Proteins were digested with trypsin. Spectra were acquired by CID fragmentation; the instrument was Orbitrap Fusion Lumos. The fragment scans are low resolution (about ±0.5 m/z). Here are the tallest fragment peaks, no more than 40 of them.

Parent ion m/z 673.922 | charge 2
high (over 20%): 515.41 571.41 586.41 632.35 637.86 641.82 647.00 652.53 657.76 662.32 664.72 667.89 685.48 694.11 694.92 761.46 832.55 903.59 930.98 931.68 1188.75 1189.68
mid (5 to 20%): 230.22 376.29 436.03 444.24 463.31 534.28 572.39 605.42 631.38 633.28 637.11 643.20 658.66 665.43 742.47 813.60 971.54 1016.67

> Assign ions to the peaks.
376.29: y1 +K(+229.16), 463.31: y2 +S, 534.28: y3 +A, 605.42: y4 +A, 662.32: y5 +G, 761.46: y6 +V, 832.55: y7 +A, 903.59: y8 +A, 1016.67: y9 +L, 444.24: b2 +(+229.16)-TL, 515.41: b3 +A, 586.41: b4 +A, 685.48: b5 +V, 742.47: b6 +G, 813.60: b7 +A, 971.54: b9 +AS, 664.72: precursor-H2O++

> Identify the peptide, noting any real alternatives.
  (+229.16)-TLAAVGAASK(+229.16) (confidence 99%)

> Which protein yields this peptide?
Talin 1 (Tln1, G3V852), residues 1791 to 1800 (not unique: other genes encoding it, 1).